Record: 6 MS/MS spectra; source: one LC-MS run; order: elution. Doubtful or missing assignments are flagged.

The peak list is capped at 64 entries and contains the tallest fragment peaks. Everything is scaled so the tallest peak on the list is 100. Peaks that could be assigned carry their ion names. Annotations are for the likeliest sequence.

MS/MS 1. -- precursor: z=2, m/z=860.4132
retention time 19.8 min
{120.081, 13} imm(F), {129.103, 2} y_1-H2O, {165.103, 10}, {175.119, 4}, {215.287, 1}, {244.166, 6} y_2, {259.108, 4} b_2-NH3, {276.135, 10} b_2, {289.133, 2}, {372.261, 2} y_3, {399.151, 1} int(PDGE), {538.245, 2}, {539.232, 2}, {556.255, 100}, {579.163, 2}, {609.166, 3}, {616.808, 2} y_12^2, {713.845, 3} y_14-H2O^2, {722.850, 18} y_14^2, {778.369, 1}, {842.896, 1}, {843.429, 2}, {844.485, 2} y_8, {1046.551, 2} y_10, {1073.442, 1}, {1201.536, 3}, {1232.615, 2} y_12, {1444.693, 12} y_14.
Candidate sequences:
- FQPDGESDESGAKKPK | fairly confident
Calculated monoisotopic mass: 1718.8111 Da | Bond coverage: 6 of 15 | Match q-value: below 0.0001

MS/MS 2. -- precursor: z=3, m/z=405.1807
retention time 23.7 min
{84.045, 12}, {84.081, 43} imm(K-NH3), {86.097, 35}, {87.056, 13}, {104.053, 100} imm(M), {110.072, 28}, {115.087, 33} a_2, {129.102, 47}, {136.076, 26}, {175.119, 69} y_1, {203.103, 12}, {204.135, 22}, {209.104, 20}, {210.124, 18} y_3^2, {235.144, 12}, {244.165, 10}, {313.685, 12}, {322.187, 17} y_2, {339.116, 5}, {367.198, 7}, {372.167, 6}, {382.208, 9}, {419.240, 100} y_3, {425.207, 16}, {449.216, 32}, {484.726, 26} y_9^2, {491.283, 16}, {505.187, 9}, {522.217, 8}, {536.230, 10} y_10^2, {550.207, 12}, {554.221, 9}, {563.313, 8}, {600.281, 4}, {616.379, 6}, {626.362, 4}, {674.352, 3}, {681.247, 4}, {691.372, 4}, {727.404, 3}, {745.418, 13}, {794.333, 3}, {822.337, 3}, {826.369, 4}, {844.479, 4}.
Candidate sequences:
- AACGKGGM[Oxidation]CPFR | fairly confident
Calculated monoisotopic mass: 1212.5202 Da | Bond coverage: 5 of 11 | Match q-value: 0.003

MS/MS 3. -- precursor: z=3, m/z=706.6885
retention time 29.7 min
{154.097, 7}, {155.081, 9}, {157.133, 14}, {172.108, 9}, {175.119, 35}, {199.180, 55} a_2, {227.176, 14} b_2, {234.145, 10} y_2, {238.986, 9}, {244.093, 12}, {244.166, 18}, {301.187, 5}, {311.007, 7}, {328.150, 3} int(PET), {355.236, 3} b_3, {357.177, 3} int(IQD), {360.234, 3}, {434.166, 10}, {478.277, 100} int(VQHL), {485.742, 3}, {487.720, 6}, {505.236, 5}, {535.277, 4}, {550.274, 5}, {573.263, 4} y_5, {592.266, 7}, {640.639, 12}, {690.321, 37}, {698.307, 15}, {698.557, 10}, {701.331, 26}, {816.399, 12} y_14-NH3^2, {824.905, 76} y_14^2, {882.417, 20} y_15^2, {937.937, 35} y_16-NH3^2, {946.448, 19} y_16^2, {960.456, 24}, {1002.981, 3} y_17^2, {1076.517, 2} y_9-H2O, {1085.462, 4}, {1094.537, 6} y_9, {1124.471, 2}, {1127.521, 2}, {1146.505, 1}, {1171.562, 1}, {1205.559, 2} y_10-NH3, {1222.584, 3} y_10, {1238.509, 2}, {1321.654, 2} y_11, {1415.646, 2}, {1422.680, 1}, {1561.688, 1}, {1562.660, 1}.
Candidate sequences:
- LIQDPETVQHLDRHSDSK | confident
Calculated monoisotopic mass: 2117.0501 Da | Bond coverage: 9 of 17 | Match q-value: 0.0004

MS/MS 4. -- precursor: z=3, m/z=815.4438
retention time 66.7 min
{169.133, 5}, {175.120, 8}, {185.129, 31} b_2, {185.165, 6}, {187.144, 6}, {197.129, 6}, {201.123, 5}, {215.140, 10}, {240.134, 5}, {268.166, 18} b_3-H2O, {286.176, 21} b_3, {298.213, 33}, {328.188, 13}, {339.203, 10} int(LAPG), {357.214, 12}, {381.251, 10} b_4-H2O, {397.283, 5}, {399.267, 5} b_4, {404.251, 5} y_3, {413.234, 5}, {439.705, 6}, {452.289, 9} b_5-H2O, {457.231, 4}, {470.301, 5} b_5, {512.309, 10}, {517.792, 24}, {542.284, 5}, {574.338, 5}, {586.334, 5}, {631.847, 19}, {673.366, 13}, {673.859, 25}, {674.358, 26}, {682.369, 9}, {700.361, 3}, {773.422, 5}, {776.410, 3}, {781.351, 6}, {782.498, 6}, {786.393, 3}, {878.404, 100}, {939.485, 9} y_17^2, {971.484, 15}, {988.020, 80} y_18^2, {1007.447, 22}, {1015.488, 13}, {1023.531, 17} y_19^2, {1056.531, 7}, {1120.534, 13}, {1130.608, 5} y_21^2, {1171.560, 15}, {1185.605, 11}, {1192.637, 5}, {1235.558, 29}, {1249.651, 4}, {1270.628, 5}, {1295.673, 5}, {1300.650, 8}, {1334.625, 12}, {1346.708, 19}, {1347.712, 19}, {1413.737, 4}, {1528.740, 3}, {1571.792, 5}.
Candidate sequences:
- ALTLAPGLSPARPLFGSDFEKEK | fairly confident
Calculated monoisotopic mass: 2443.3111 Da | Bond coverage: 6 of 22 | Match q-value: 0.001
Probable co-eluting peptide: AILVDLEPGTM[Oxidation]DSVR/2 at m/z 816.42, with y_1 175.120, b_3 298.213, b_4 397.283, b_5 512.309, y_7 781.351, y_8 878.404, y_9 1007.447, y_10 1120.534, y_11 1235.558, y_12 1334.625

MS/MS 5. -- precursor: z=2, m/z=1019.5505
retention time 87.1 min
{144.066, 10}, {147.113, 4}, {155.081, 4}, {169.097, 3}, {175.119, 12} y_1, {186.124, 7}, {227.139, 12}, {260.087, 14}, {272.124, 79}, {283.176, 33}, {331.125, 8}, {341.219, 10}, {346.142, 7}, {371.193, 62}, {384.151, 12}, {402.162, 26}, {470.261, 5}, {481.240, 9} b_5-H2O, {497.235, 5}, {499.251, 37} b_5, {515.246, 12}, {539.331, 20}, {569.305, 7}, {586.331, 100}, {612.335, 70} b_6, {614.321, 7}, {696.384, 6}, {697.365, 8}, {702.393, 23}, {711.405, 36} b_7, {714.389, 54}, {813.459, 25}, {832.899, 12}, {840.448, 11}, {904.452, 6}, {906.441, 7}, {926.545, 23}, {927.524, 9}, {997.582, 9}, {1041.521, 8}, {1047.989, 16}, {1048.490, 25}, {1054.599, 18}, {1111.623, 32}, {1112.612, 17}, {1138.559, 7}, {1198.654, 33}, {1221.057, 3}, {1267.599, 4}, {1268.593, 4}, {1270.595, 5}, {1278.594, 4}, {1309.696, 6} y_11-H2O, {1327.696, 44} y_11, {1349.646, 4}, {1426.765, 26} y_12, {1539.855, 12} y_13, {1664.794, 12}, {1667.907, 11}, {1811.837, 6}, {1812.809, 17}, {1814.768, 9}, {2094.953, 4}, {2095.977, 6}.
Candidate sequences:
- NTSPVLVTVM[Oxidation]LLFMLGMR | tentative
- NTSPVLVTVMLLFM[Oxidation]LGMR | doubtful

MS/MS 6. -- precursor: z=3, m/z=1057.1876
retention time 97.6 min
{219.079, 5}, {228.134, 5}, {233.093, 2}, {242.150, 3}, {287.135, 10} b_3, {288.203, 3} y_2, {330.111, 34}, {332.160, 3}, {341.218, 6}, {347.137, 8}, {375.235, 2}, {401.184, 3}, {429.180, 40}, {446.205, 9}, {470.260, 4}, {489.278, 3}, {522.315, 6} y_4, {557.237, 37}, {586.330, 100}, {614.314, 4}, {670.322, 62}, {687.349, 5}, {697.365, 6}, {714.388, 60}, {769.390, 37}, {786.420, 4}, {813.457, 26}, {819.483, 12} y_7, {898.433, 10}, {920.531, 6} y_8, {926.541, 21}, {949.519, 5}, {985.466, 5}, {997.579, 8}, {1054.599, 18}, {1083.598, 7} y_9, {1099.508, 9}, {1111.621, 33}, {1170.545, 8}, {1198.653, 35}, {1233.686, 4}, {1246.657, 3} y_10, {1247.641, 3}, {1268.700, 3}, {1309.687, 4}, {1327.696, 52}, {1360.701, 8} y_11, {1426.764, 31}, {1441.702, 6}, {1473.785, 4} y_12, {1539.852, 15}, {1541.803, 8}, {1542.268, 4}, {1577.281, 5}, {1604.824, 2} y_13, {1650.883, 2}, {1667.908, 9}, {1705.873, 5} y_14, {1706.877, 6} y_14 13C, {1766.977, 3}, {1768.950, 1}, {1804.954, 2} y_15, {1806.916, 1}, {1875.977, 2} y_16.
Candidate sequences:
- SQAFLEMASEEAAVTMINYYTPVTPHLR | fairly confident
Calculated monoisotopic mass: 3168.5260 Da | Bond coverage: 13 of 27 | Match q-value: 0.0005

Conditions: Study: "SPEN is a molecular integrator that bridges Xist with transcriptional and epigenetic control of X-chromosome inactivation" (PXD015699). The material is from Mus musculus. Recorded for this sample: material: nuclear extract; extract: GFP-trap immunoprecipitate. The digestion used trypsin. Measured on Q Exactive HF-X (HCD).